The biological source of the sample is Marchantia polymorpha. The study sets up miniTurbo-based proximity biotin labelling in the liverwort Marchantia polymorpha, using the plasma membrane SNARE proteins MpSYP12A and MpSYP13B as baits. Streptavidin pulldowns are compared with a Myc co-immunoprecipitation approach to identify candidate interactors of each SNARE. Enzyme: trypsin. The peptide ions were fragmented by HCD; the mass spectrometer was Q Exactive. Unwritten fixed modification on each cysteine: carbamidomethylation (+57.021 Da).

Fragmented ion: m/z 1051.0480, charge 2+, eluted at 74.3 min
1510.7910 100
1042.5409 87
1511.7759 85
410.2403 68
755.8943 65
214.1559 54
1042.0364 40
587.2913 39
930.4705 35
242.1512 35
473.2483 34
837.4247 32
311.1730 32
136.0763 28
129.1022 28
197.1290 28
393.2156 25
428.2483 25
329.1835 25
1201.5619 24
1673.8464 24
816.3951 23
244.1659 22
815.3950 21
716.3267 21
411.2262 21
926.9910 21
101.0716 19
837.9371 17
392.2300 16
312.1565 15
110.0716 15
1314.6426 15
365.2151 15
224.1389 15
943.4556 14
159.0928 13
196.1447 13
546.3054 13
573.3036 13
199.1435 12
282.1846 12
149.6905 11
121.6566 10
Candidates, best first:
1. QISVYPVLEEKVENPNSR: 0.99
Modifications: none
Elemental formula: C92H149N25O31
Explained intensity: 72%
Neutral mass: 2100.081 Da
Stretches of unproven order: Q1-I2, P6-V7, E9-K11, P15-R18
Matched peaks:
1510.7910,y_13
1042.5409,parent-NH3 2+
410.2403,b_4-H2O
755.8943,y_13 2+
214.1559,a_2
1042.0364,parent-H2O 2+
587.2913,y_5
930.4705,y_16 2+
242.1512,b_2
473.2483,y_4
837.4247,y_14 2+
311.1730,b_3-H2O
136.0763,immonium Y
197.1290,int PV
428.2483,b_4
329.1835,b_3
1201.5619,y_10
1673.8464,y_14
815.3950,y_7
716.3267,y_6
411.2262,b_4-NH3
101.0716,a_1
312.1565,b_3-NH3
1314.6426,y_11
224.1389,b_2-H2O
573.3036,b_5-H2O